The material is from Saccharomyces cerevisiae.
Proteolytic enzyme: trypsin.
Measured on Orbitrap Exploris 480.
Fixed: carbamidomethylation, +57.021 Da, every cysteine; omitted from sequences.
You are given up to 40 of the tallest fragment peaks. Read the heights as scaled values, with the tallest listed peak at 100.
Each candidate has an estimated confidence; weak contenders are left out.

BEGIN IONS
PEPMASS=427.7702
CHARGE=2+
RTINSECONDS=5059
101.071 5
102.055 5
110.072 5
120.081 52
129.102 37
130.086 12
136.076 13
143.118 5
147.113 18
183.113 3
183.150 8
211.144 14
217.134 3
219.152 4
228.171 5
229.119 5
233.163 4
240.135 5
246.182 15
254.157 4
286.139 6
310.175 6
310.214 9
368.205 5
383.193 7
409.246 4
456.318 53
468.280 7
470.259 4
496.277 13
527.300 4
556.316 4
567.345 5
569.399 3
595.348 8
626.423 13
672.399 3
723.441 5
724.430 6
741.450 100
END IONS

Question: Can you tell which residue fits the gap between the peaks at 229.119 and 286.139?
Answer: The separation is 57.020, consistent with glycine (G) at residue mass 57.021.

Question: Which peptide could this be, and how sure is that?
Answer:
* LN(+0.98)GLPIVK - 0.99

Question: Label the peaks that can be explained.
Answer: 129.102 -> y1-H2O, 130.086 -> y1-NH3, 147.113 -> y1, 183.150 -> int LP-CO, 211.144 -> int LP, 228.171 -> y2-H2O, 229.119 -> b2, 246.182 -> y2, 286.139 -> b3, 310.214 -> int PIV, 383.193 -> int N(+0.98)GLP, 456.318 -> y4, 468.280 -> a5, 496.277 -> b5, 569.399 -> y5, 626.423 -> y6, 724.430 -> y7-NH3, 741.450 -> y7

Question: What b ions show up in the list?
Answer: b2, b3 and b5.